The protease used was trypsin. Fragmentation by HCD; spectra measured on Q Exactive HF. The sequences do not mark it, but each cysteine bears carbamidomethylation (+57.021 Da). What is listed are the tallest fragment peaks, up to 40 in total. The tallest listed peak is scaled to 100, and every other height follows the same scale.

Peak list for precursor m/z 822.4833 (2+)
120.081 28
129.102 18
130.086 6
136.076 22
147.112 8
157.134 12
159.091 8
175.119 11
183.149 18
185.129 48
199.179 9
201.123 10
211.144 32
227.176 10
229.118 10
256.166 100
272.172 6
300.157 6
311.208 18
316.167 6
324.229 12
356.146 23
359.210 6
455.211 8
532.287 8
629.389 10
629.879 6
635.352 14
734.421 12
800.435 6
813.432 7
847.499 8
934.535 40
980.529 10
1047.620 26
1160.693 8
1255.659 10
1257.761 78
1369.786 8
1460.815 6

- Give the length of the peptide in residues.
  Its length is 15 residues.

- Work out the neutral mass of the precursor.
  Neutral mass: 1642.952 Da; formula: (m/z − 1.00728) × 2.

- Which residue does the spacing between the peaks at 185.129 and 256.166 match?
  A difference of 71.037 is observed; it matches alanine (A), residue mass 71.037.

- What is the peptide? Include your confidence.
  IAAMPLISLVNNFLK
Confidence in the match: almost certain

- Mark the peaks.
  147.11 is y1+; 635.35 is y5+; 734.42 is y6+; 847.50 is y7+; 934.54 is y8+; 1047.62 is y9+; 1160.69 is y10+; 1257.76 is y11+; 629.39 is y11++; 185.13 is b2+; 256.17 is b3+; 129.10 is y1-H2O+; 130.09 is y1-NH3+; 157.13 is a2+; 183.15 is internal PL-CO; 199.18 is internal LI-CO; 201.12 is internal IS; 211.14 is internal PL; 227.18 is internal LI; 324.23 is internal PLI; 120.08 is imm F

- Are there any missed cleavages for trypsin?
  It has none.

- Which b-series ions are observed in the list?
  b2 and b3.

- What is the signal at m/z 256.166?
  The annotation at m/z 256.166 is b3+, which stands for the first 3 residues (IAA), charge 1+.

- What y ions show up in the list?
  y1, y5, y6, y7, y8, y9, y10 and y11.